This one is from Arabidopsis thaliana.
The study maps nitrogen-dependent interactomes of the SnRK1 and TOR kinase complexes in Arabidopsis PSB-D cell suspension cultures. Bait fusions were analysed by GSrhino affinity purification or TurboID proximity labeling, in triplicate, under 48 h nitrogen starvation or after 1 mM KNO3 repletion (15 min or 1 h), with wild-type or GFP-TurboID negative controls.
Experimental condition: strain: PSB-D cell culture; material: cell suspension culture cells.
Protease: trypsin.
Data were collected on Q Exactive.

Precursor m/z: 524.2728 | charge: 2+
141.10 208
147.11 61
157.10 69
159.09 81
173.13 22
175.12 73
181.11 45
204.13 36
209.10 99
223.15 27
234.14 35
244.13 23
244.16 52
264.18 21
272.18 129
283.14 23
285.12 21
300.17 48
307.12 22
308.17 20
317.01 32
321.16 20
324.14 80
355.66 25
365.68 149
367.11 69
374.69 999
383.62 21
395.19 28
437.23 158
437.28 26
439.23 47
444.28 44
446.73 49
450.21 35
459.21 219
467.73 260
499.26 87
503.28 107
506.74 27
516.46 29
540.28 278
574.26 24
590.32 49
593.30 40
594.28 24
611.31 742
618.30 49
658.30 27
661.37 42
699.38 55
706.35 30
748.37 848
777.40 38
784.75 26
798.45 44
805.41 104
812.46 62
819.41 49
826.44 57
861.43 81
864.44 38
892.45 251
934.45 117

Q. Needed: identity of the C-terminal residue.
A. R, that is, arginine.

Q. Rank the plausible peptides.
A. IWHATTYR (99%)

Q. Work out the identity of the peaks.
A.
175.12 → y1
439.23 → y3
540.28 → y4
611.31 → y5
748.37 → y6
374.69 → y6^2
934.45 → y7
467.73 → y7^2
300.17 → b2
437.23 → b3
321.16 → y2-NH3
593.30 → y5-H2O
594.28 → y5-NH3
365.68 → y6-H2O^2
459.21 → y7-NH3^2
272.18 → a2
181.11 → internal HA-CO
209.10 → internal HA
324.14 → internal WH
159.09 → immonium W

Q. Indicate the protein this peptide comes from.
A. Coatomer subunit beta'-1 (At1g79990, Q9CAA0), residues 255 to 262; the same sequence is also encoded elsewhere (other genes: 10).

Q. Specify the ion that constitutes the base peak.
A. The signal at m/z 374.69 is annotated y6^2: the last 6 residues (HATTYR), charge 2+.

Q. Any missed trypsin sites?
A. None present.